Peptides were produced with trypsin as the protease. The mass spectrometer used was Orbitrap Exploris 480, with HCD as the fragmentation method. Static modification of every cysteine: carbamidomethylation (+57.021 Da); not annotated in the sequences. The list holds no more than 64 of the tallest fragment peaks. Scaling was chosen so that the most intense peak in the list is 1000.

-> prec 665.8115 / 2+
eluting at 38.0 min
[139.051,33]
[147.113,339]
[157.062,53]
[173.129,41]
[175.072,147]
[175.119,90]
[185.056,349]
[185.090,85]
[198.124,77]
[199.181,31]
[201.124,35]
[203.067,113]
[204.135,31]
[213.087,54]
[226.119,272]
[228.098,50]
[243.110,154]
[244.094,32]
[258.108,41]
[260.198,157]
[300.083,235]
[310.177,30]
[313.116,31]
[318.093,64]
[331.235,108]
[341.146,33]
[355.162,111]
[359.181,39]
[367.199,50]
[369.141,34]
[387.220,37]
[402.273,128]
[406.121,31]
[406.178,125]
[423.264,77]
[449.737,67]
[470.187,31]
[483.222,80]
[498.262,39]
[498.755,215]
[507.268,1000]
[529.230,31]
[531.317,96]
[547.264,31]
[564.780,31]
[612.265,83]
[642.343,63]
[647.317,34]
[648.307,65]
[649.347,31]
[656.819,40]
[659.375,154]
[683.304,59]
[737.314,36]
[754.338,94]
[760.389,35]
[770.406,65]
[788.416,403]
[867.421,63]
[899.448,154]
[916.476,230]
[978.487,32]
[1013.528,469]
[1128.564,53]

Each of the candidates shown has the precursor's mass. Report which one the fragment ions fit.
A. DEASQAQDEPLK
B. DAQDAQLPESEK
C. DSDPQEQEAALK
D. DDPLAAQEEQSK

Answer: C
Matched b and y ion counts: 2 for A, 1 for B, 14 for C and 1 for D.

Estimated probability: 0.99
Peak assignments: 147.113 y1+ +K, 260.198 y2+ +L, 331.235 y3+ +A, 402.273 y4+ +A, 531.317 y5+ +E, 659.375 y6+ +Q, 788.416 y7+ +E, 916.476 y8+ +Q, 1013.528 y9+ +P, 507.268 y9++, 1128.564 y10+ +D, 564.780 y10++, 203.067 b2+ +DS, 318.093 b3+ +D, 642.343 y6-NH3+, 770.406 y7-H2O+, 899.448 y8-NH3+, 449.737 y8-H2O++, 498.262 y9-H2O++, 498.755 y9-NH3++, 185.056 b2-H2O+, 300.083 b3-H2O+, 175.072 a2+, 198.124 int PQ-CO, 213.087 int DP, 226.119 int PQ, 258.108 int QE, 341.146 int DPQ, 355.162 int PQE, 470.187 int DPQE, 483.222 int PQEQ, 612.265 int PQEQE, 683.304 int PQEQEA